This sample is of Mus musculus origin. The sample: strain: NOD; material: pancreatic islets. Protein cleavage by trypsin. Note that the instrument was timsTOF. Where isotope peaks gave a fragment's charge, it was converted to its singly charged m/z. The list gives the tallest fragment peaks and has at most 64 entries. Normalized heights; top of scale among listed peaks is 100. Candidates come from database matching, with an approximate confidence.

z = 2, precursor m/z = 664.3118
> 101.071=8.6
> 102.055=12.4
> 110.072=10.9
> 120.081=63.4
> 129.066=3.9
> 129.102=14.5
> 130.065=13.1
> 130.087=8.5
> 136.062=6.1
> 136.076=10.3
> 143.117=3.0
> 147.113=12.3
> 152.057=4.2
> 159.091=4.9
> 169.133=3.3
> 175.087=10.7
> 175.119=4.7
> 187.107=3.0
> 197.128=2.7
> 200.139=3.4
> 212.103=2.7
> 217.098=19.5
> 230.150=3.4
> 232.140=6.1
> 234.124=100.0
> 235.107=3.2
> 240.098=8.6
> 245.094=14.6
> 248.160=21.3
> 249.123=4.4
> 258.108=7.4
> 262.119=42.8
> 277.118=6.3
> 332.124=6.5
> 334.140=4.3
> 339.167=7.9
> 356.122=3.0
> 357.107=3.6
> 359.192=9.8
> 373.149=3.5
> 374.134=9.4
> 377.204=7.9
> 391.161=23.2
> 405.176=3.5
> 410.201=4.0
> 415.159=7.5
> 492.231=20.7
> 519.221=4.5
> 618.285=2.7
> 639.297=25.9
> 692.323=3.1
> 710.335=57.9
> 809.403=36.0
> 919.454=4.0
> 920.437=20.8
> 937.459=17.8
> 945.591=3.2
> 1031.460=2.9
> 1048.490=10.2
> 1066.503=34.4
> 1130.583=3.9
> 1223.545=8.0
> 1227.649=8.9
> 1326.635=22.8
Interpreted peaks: [(147.113, "y1"), (248.160, "y2"), (377.204, "y3"), (492.231, "y4"), (639.297, "y5"), (710.335, "y6"), (809.403, "y7"), (937.459, "y8"), (1066.503, "y9"), (262.119, "b2"), (391.161, "b3"), (519.221, "b4"), (618.285, "b5"), (129.102, "y1-H2O"), (130.087, "y1-NH3"), (230.150, "y2-H2O"), (359.192, "y3-H2O"), (692.323, "y6-H2O"), (919.454, "y8-H2O"), (920.437, "y8-NH3"), (1048.490, "y9-H2O"), (245.094, "b2-NH3"), (373.149, "b3-H2O"), (374.134, "b3-NH3"), (234.124, "a2"), (240.098, "int(EQ-H2O)"), (249.123, "int(FE-CO)"), (258.108, "int(EQ)"), (277.118, "int(FE)"), (334.140, "int(AFD)"), (405.176, "int(FEQ)"), (101.071, "imm(Q)"), (102.055, "imm(E)"), (120.081, "imm(F)")]
Call: NFEQVAFDETK
How sure: 99%
Modifications: none
Error: -0.1 ppm
Matched intensity: 76%
Bond coverage: 9 of 10
Organism: Mus musculus
Precursor neutral mass: 1326.609 Da
Residues whose order the peaks leave open: N1-F2